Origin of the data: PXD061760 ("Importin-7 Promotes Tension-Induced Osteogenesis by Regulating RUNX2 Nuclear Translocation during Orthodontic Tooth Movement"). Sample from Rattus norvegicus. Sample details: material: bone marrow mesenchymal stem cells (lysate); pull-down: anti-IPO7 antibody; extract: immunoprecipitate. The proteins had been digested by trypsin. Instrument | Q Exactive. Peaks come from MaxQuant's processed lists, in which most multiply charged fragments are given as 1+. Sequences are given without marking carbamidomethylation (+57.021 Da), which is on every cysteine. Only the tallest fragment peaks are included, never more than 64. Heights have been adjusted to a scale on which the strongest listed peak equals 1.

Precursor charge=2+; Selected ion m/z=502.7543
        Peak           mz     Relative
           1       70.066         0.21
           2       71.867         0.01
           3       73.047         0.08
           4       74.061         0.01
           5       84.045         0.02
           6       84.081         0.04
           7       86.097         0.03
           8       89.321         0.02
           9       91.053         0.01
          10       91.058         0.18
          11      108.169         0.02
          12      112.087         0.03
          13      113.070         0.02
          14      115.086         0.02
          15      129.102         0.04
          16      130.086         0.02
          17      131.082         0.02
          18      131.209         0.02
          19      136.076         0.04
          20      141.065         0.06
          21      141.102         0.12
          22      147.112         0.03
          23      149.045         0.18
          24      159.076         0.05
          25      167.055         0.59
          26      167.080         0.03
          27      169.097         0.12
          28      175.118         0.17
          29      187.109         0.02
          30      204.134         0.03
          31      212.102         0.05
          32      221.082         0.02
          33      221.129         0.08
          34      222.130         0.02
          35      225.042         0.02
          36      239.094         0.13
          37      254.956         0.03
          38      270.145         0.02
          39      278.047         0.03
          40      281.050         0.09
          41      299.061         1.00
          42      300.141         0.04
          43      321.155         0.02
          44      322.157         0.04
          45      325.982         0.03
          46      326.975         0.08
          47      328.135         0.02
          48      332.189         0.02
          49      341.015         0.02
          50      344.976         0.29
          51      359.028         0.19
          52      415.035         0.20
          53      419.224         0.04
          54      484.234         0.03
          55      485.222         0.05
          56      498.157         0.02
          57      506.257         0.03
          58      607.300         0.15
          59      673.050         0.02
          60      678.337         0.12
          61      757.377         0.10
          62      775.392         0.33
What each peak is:
147.112,y1+
204.134,y2+
332.189,y3+
419.224,y4+
506.257,y5+
607.300,y6+
678.337,y7+
775.392,y8+
159.076,b2+
129.102,y1-H2O+
130.086,y1-NH3+
187.109,y2-NH3+
757.377,y8-H2O+
141.065,b2-H2O+
212.102,b3-H2O+
131.082,a2+
270.145,internal-PAT
70.066,imm. P
74.061,imm. T
84.045,imm. Q-NH3
84.081,imm. K-NH3
Peptide matches:
  ASAPATSSQGK (confidence 99%)
PTMs: none
Formula: C40H69N13O17
Calculated monoisotopic mass: 1003.4934 Da
Precursor error: +0.6 ppm
Backbone bonds with an ion: 9 of 10
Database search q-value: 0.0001
Measured neutral mass: 1003.494 Da
Order taken from the database: A1-S2